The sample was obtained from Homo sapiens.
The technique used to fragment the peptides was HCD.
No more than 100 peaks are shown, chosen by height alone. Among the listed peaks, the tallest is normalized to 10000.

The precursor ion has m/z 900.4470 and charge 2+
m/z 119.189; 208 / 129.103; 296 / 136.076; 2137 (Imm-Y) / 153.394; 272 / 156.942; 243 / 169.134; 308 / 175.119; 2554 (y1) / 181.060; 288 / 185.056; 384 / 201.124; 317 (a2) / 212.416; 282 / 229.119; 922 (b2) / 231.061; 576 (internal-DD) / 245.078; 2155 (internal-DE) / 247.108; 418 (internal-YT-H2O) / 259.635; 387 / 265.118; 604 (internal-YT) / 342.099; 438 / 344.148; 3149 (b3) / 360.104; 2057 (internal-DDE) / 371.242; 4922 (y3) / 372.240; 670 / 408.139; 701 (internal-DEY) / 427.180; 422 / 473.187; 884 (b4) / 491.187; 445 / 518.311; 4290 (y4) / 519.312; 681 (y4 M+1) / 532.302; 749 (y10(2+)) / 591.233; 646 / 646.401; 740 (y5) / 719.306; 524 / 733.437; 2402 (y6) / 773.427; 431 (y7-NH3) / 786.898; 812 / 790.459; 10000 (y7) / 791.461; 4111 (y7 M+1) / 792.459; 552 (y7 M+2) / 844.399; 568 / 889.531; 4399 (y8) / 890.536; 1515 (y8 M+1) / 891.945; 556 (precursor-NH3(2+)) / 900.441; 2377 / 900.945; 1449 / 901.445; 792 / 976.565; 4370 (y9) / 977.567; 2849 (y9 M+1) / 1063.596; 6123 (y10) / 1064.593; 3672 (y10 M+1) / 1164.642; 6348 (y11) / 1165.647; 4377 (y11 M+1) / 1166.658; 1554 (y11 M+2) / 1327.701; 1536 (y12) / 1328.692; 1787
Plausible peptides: {"LDDEYTSSVGSKFPVR": 0.99}
PTMs: none; Chemical formula: C79H122N20O28; Calculated monoisotopic mass: 1798.8737 Da; Matched intensity: 86%; Bonds covered: 13 of 15; From protein: Tyrosine-protein kinase BTK (BTK, Q06187); Species: Homo sapiens; Measured neutral mass: 1798.879 Da; Residues whose order the peaks leave open: L1-D2, P14-V15